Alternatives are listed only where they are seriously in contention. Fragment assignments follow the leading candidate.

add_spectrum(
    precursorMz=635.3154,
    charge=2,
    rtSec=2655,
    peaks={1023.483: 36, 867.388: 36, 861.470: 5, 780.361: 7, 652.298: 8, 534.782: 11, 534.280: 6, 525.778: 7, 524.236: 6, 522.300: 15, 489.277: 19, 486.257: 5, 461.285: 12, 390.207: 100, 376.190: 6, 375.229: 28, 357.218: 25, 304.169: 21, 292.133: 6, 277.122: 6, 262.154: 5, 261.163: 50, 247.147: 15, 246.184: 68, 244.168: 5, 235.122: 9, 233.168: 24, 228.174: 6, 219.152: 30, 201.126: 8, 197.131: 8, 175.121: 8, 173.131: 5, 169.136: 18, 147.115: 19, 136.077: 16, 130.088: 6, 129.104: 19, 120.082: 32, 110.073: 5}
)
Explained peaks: 175.12 y1 +R, 262.15 y2 +S, 524.24 y4 +MM, 652.30 y5 +Q, 780.36 y6 +Q, 867.39 y7 +S, 1023.48 y9 +GV, 247.15 b2 +VF, 304.17 b3 +G, 219.15 a2, 120.08 imm(F)
Proposed sequence: VFGVSQQMMSR
Certainty: very high, 99%
Formula: C53H88N16O16S2; Calculated monoisotopic mass: 1268.6006 Da; Mass error: +12.3 ppm; Matched intensity: 28%; Residues the ladder does not order: V1-F2

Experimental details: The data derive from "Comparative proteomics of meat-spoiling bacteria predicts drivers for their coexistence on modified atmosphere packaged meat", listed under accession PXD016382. Sample details: material: bacterial cells; medium: meat simulation medium; time: exponential growth phase. For digestion, trypsin was used. Acquired on Q Exactive HF-X with HCD.